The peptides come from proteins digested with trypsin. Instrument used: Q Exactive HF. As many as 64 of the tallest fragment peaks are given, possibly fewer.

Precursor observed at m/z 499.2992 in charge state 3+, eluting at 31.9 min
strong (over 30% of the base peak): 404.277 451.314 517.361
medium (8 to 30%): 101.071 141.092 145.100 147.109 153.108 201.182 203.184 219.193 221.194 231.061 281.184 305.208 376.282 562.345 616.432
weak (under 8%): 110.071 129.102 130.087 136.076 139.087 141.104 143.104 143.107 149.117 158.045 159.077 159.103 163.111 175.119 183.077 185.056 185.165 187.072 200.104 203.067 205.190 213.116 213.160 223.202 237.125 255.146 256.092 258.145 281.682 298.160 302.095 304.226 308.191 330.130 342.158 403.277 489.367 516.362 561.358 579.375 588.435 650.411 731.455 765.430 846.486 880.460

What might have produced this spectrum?
#1 [+304.2054]-VLVN[+0.9840]DAQK[+304.2054] | near certain

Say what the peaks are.
101.07: Imm-Q, 159.08: DA-28 internal, 187.07: DA internal, 203.07: N[+0.9840]D-28 internal, 231.06: N[+0.9840]D internal, 281.68: y2-17^2, 302.10: N[+0.9840]DA internal, 305.21: whole tag, 376.28: a1, 404.28: b1, 451.31: y1, 489.37: a2, 517.36: b2, 561.36: y2-18, 562.35: y2-17, 579.38: y2, 588.44: a3, 616.43: b3, 650.41: y3, 731.46: b4, 765.43: y4, 846.49: b5, 880.46: y5

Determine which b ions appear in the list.
b1, b2, b3, b4 and b5.

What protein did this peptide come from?
Transcription intermediary factor 1-beta (TRIM28, A0A452ECK7), residues 315 to 322; the same sequence is also encoded elsewhere (other genes: 2).

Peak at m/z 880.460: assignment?
The peak at m/z 880.460 is the ion y5, which here means the last 5 residues (NDAQK), charge 1+.

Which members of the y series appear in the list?
y1, y2, y3, y4 and y5.